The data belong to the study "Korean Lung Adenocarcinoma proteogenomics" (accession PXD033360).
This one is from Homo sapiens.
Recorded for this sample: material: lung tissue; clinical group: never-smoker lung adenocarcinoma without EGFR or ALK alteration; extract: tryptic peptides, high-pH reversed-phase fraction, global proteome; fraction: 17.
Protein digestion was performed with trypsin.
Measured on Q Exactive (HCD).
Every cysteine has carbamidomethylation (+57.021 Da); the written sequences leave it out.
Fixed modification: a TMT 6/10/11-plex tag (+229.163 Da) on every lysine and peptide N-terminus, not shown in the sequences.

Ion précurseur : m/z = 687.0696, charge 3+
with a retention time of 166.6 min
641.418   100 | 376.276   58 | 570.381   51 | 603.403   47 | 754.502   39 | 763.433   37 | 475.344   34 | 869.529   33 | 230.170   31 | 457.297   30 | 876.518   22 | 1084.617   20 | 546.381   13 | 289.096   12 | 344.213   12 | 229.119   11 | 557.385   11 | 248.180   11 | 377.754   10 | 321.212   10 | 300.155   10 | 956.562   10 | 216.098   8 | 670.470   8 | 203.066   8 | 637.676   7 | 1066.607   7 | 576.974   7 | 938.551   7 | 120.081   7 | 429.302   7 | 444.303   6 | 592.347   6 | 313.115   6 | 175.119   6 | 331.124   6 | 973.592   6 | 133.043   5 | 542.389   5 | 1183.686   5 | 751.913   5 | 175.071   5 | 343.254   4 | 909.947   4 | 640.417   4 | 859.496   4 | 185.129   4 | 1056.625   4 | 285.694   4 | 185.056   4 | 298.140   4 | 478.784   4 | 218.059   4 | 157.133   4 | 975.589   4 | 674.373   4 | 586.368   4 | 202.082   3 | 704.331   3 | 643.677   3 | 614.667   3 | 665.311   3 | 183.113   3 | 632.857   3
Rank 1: NLIAIDSQVLCGAVK
Posterior probability: 99%
Precursor error: -2.1 ppm
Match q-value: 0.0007
Termini: one end was not made by the enzyme
Interpreted peaks:
133.04 imm C(cam)
157.13 internal IA-CO
175.07 internal DS-CO
185.06 internal DS-H2O
185.13 internal IA
203.07 internal DS
216.10 internal SQ
218.06 internal CG
229.12 internal ID
230.17 tag ion
289.10 internal CGA
300.16 internal AID
313.12 internal DSQ-H2O
331.12 internal DSQ
344.21 b1
376.28 y1
429.30 a2
457.30 b2
475.34 y2
542.39 a3
546.38 y3
570.38 b3
603.40 y4
641.42 b4
754.50 b5
763.43 y5
859.50 y6-NH3
869.53 b6
876.52 y6
938.55 b7-H2O
956.56 b7
975.59 y7
1056.63 a8
1066.61 b8-H2O
1084.62 b8
1183.69 b9